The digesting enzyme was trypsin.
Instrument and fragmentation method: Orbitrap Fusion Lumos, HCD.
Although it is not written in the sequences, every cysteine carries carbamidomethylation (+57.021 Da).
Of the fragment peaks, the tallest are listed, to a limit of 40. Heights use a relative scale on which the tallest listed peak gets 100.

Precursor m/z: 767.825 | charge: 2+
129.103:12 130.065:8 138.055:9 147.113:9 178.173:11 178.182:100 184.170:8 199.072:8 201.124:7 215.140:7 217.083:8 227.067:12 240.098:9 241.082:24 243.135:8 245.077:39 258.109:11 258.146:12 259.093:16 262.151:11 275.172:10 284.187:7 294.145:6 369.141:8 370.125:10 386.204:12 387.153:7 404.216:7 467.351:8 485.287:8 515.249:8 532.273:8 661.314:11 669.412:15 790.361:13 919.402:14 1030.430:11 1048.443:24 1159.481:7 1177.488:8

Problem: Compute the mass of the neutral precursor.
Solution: In daltons, 1533.635, from (m/z − 1.00728) × 2.

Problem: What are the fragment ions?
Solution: 129.103 (y1-H2O), 147.113 (y1), 215.140 (internal LE-CO), 217.083 (a2), 227.067 (b2-H2O), 240.098 (internal EQ-H2O), 241.082 (internal EE-H2O), 243.135 (internal LE), 245.077 (b2), 258.109 (internal EQ), 258.146 (y2-NH3), 259.093 (internal EE), 275.172 (y2), 369.141 (internal EEQ-H2O), 386.204 (y3-H2O), 387.153 (internal EEQ), 404.216 (y3), 515.249 (y4-NH3), 532.273 (y4), 661.314 (y5), 790.361 (y6), 919.402 (y7), 1030.430 (y8-H2O), 1048.443 (y8), 1159.481 (y9-H2O), 1177.488 (y9)

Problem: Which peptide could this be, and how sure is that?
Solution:
#1 EDLEEEEEQEQK - high

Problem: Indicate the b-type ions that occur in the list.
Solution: b2.

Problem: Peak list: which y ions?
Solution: y1, y2, y3, y4, y5, y6, y7, y8 and y9.

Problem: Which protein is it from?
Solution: Serine/threonine-protein kinase 11-interacting protein (Stk11ip, Q3TAA7, Mus musculus), residues 510 to 521.